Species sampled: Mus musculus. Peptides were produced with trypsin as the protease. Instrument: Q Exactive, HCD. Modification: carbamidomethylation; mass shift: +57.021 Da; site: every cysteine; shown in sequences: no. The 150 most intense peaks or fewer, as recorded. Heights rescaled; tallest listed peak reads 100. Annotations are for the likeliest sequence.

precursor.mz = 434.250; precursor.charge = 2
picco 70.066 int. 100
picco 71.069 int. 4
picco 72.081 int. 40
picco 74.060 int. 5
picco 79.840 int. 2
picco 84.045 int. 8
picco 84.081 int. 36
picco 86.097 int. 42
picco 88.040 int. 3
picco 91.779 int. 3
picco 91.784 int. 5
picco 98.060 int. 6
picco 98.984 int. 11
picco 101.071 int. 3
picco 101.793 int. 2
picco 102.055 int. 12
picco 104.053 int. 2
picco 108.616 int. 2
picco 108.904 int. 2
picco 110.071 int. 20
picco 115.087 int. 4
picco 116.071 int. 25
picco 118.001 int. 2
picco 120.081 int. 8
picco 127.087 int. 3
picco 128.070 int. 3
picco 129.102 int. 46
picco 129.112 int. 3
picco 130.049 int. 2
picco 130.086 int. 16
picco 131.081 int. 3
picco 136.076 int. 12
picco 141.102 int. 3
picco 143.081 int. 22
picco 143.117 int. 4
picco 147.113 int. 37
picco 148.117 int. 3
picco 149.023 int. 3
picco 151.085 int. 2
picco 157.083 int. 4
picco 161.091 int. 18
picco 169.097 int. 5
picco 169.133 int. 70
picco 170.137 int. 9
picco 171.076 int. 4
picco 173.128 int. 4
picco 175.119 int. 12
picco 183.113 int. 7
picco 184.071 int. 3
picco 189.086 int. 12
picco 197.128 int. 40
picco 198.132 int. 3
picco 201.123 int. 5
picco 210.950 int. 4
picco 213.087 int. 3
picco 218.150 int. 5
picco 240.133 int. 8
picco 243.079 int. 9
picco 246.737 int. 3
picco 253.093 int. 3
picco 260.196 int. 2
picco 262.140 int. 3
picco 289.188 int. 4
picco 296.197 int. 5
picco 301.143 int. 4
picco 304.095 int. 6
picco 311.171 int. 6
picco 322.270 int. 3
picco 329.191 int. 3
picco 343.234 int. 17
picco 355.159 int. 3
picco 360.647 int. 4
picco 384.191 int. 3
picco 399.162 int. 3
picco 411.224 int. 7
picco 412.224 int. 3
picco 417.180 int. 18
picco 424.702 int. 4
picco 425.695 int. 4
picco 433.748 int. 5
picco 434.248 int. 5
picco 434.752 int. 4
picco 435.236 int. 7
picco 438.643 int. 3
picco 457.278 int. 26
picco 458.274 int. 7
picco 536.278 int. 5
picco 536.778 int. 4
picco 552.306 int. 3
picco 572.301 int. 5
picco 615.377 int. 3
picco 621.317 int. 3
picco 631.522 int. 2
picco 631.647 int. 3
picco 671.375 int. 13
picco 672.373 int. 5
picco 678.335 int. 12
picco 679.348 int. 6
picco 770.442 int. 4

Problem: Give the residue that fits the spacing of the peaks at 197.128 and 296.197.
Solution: A difference of 99.069 is observed; it matches valine (V), residue mass 99.068.

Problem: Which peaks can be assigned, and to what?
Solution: 147.11 y1; 218.15 y2; 289.19 y3; 457.28 y5; 572.30 y6; 671.38 y7; 770.44 y8; 197.13 b2; 296.20 b3; 411.22 b4; 129.10 y1-H2O; 130.09 y1-NH3; 201.12 y2-NH3; 169.13 a2; 434.25 parent^2+; 115.09 internal-AA-CO; 141.10 internal-PA-CO; 143.08 internal-AA; 169.10 internal-PA; 213.09 internal-DP; 240.13 internal-PAA; 311.17 internal-PAAA; 355.16 internal-DPAA; 70.07 Imm-P; 72.08 Imm-V; 84.08 Imm-K-NH3; 88.04 Imm-D; 71.07 Imm-P isotope; 148.12 y1 isotope; 170.14 a2 isotope; 198.13 b2 isotope; 412.22 b4 isotope; 434.75 parent^2+ isotope; 672.37 y7 isotope

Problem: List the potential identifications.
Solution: PVVDPAAAK
Conf.: firm, 99%